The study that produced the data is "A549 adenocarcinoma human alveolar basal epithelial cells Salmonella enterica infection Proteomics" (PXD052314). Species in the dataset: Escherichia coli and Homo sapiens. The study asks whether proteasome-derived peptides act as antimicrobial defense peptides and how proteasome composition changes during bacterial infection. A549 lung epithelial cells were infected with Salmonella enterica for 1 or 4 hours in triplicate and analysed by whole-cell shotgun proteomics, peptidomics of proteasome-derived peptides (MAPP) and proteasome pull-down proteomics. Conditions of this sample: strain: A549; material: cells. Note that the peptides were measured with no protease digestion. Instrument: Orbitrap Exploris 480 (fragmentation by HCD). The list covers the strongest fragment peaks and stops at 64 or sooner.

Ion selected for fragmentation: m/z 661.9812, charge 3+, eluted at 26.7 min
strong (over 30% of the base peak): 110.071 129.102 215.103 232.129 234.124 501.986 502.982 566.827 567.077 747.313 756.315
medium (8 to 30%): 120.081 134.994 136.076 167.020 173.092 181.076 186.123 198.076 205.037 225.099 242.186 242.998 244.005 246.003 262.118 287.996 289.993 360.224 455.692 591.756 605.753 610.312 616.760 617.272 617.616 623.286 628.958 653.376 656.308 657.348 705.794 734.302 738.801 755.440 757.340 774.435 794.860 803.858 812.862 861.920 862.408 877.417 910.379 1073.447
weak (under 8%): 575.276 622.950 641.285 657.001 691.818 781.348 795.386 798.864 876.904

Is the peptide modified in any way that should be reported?
Modifications to report: none.

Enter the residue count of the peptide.
A total of 17 residues.

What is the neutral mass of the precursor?
1982.922 Da, from (m/z − 1.00728) × 3.

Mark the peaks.
- y2, 232.129
- y3, 360.224
- y7, 774.435
- y15 2+, 861.920
- b2, 262.118
- b7, 781.348
- b8, 910.379
- b8 2+, 455.692
- b9, 1073.447
- b10 2+, 605.753
- b12 2+, 705.794
- b13 2+, 756.315
- b14 2+, 812.862
- b15 2+, 876.904
- y2-NH3, 215.103
- b13-H2O 2+, 747.313
- b14-H2O 2+, 803.858
- a2, 234.124
- precursor-NH3 3+, 656.308
- internal SH, 225.099
- internal IK, 242.186
- Imm-H, 110.071
- Imm-F, 120.081
- Imm-Y, 136.076

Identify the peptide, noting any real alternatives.
NFSHGTHEYHAETIKNV [near certain, 99%]